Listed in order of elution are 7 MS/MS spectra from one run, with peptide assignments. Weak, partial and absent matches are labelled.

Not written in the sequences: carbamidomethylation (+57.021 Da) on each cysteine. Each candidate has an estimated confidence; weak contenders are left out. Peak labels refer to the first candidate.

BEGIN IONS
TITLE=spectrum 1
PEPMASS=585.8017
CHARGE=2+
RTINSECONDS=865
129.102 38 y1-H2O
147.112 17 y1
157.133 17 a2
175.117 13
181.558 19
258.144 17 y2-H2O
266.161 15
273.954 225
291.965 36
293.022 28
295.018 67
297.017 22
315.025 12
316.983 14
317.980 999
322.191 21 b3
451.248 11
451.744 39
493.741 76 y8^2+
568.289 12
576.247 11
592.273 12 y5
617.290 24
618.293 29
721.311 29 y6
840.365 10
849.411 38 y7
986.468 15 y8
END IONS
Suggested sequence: AIHKEGCVEK 0.90
Mods: only the fixed ones
Explained intensity: 15%
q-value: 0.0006
Species: Homo sapiens

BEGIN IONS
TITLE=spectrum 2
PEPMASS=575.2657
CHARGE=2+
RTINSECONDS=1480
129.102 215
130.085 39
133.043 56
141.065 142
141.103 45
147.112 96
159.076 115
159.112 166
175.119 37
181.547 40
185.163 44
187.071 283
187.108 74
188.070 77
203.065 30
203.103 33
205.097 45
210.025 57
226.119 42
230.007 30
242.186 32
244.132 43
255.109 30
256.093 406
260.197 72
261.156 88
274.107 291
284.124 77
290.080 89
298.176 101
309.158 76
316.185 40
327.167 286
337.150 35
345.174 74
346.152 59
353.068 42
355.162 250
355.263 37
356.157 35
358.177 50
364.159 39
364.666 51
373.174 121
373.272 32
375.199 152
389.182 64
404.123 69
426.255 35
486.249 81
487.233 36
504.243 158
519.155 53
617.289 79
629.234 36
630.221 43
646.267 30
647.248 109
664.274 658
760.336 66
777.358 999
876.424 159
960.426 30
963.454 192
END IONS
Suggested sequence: unidentified

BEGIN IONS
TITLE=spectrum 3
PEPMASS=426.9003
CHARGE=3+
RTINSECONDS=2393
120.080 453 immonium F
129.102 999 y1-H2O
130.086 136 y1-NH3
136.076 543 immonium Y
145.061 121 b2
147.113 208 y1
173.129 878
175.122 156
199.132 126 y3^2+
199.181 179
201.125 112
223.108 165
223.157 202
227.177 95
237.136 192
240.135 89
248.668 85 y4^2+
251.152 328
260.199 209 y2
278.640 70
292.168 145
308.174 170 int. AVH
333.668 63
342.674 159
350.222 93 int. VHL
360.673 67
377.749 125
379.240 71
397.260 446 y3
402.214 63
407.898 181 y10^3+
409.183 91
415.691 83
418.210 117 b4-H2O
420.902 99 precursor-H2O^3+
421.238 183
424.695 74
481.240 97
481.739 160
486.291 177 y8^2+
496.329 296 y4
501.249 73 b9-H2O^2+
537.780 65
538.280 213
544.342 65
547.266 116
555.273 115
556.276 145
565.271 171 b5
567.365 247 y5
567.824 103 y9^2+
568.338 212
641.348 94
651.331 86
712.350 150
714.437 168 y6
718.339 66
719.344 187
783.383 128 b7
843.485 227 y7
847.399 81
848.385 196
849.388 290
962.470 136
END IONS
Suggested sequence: GSYKEFAVHLK 0.99
Mods: none
Explained intensity: 48%
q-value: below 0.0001
Species: Homo sapiens

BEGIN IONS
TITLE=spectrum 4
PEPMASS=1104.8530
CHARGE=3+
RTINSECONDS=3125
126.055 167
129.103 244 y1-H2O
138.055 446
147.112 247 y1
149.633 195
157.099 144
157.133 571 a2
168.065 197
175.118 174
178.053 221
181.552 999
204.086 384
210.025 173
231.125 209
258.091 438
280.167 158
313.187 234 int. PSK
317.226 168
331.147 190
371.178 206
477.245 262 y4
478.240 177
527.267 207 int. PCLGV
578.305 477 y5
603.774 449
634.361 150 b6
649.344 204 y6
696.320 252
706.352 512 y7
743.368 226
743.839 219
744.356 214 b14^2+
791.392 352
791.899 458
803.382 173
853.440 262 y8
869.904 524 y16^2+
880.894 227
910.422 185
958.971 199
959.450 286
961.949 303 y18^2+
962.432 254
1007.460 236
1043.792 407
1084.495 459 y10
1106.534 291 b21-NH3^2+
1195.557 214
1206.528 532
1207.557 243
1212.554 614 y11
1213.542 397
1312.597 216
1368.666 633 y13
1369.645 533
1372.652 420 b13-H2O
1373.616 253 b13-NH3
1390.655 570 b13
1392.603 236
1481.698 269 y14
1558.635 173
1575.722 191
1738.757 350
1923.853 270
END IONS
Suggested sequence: AIPSKHQGPCDQAPSPCLGVQCAFGATCAVK 0.90
Mods: only the fixed ones
Explained intensity: 40%
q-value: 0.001
Species: Homo sapiens

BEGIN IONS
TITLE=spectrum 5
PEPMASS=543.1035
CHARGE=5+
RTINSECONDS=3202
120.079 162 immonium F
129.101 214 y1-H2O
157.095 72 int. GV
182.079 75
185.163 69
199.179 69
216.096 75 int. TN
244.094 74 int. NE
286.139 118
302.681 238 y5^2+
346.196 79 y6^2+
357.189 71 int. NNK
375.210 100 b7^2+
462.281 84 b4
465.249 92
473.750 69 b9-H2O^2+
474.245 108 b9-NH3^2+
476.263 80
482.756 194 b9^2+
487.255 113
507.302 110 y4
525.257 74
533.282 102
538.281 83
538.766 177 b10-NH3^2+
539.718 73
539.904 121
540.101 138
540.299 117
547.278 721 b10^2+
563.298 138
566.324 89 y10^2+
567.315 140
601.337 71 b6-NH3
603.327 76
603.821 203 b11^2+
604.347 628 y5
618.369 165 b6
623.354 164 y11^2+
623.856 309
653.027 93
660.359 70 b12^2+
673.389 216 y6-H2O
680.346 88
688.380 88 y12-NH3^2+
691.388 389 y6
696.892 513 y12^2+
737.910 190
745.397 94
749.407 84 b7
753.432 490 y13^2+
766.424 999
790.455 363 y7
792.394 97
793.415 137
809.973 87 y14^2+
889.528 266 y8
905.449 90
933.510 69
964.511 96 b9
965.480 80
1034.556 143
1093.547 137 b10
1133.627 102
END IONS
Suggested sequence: KPVHGVMTNEIIFNNKVVSPGFRK 0.99
Mods: none
Explained intensity: 62%
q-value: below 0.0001
Species: Homo sapiens

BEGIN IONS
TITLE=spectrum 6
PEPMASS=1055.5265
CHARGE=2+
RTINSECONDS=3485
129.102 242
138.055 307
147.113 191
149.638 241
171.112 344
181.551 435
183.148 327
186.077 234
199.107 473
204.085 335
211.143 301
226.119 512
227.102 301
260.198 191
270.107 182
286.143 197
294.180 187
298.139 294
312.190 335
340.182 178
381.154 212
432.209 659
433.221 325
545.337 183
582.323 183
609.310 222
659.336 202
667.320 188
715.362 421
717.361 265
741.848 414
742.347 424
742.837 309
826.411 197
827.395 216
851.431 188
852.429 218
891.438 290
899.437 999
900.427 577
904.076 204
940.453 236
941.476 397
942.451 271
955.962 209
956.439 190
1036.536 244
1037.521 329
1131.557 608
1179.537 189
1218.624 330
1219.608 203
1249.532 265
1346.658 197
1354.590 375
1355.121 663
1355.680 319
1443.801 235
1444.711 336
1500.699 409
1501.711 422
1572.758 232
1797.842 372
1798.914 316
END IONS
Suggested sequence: unidentified

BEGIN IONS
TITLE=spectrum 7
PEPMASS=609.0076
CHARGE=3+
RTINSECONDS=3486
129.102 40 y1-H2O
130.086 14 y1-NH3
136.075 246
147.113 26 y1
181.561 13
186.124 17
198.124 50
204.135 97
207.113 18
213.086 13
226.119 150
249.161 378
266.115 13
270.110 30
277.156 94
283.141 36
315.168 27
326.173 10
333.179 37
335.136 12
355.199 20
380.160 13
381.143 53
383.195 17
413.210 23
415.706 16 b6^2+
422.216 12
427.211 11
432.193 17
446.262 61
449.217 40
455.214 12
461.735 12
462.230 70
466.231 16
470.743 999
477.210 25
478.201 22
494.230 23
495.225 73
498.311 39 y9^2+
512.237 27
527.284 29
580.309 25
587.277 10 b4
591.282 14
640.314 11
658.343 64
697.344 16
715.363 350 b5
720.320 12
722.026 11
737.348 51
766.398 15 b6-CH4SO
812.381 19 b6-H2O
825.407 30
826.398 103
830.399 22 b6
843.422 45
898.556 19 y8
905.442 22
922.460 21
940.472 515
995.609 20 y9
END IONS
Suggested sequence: M[Oxidation]RPWKDPPSDLLLLK 0.90
Mods: oxidation on M1
Explained intensity: 14%
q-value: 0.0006
Species: Homo sapiens

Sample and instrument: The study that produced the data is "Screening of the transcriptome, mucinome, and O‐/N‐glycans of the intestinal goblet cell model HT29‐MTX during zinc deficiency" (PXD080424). The material is from Homo sapiens. The digestion used trypsin. Instrument = Orbitrap Eclipse; fragmentation = HCD.